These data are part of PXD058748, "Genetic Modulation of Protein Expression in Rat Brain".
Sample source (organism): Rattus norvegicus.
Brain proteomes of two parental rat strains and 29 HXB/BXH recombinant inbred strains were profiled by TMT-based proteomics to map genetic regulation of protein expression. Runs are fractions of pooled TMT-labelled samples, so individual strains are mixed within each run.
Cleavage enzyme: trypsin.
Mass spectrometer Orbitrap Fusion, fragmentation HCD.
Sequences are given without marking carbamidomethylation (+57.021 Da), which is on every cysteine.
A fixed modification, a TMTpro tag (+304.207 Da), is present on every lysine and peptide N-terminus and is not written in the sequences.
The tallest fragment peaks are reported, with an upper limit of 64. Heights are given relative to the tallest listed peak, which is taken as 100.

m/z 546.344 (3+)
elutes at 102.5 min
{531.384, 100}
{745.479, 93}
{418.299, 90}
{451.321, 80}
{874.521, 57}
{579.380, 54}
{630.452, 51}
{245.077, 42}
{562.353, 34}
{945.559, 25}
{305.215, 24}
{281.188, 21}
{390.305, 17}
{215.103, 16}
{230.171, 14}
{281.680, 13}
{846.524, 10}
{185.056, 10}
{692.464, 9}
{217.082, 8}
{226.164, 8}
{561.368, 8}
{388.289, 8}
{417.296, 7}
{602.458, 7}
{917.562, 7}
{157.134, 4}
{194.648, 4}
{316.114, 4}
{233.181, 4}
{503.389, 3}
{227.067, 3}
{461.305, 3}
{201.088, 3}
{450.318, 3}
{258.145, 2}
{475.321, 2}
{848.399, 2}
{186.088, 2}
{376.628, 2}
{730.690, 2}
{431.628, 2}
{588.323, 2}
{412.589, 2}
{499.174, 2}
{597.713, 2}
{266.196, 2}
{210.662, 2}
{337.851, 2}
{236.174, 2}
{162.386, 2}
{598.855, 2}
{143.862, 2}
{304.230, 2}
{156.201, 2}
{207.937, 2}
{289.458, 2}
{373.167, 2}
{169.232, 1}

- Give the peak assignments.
  internal EA at 201.088 | internal VD at 215.103 | internal DE-CO at 217.082 | y1++ at 226.164 | internal DE-H2O at 227.067 | internal DE at 245.077 | y2-NH3++ at 281.680 | whole tag at 305.215 | internal DEA at 316.114 | a1+ at 390.305 | b1+ at 418.299 | y1+ at 451.321 | a2+ at 503.389 | b2+ at 531.384 | y2-H2O+ at 561.368 | y2-NH3+ at 562.353 | y2+ at 579.380 | a3+ at 602.458 | b3+ at 630.452 | y3+ at 692.464 | b4+ at 745.479 | a5+ at 846.524 | b5+ at 874.521 | a6+ at 917.562 | b6+ at 945.559

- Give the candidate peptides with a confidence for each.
    LLVDEAIQK, near certain, 99%

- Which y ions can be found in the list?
  y1, y2 and y3.

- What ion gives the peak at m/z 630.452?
  At m/z 630.452 the ion is b3+, which denotes the first 3 residues (LLV), charge 1+.

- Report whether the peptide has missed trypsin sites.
  No missed sites.